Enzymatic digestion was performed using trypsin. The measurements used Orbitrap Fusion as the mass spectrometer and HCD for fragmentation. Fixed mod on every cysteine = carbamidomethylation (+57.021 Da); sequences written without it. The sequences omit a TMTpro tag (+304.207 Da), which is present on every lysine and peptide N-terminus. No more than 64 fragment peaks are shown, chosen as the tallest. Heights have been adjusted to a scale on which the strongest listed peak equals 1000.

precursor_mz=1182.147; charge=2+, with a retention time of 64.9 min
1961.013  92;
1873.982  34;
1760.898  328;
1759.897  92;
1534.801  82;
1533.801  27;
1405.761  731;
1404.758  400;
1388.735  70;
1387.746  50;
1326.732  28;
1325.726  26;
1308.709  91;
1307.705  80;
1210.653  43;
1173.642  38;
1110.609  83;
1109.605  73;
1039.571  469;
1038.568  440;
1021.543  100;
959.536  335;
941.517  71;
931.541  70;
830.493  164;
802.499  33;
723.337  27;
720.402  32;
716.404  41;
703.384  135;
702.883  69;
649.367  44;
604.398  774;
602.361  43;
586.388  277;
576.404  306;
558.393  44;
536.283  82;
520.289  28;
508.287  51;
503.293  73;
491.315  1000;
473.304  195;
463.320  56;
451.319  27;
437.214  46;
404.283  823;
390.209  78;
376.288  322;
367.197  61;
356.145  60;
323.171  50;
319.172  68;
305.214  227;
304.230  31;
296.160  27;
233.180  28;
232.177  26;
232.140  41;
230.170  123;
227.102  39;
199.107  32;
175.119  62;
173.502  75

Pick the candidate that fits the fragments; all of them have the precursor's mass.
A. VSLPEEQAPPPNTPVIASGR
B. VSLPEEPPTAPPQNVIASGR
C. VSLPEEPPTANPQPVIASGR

Answer: B, VSLPEEPPTAPPQNVIASGR. Matched b and y ions by option: 15 for A, 22 for B and 20 for C.

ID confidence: very strong, 99%
Assignments: 175.119 = y1+; 199.107 = int. PT; 227.102 = int. PE; 232.140 = y2+; 296.160 = int. PPT; 305.214 = cleaved tag; 319.172 = y3+; 323.171 = int. PPQ; 356.145 = int. PEE; 367.197 = int. PPTA; 376.288 = a1+; 390.209 = y4+; 404.283 = b1+; 437.214 = int. PPQN; 463.320 = a2+; 473.304 = b2-H2O+; 491.315 = b2+; 503.293 = y5+; 536.283 = int. PPQNV; 576.404 = a3+; 586.388 = b3-H2O+; 602.361 = y6+; 604.398 = b3+; 649.367 = int. PPQNVI; 702.883 = y14++; 716.404 = y7+; 802.499 = a5+; 830.493 = b5+; 931.541 = a6+; 941.517 = y9+; 959.536 = b6+; 1021.543 = y10-NH3+; 1038.568 = y10+; 1039.571 = y10+ isotope; 1109.605 = y11+; 1110.609 = y11+ isotope; 1173.642 = p-NH3++; 1210.653 = y12+; 1307.705 = y13+; 1308.709 = y13+ isotope; 1325.726 = b10+; 1326.732 = b10+ isotope; 1404.758 = y14+; 1533.801 = y15+; 1759.897 = y17+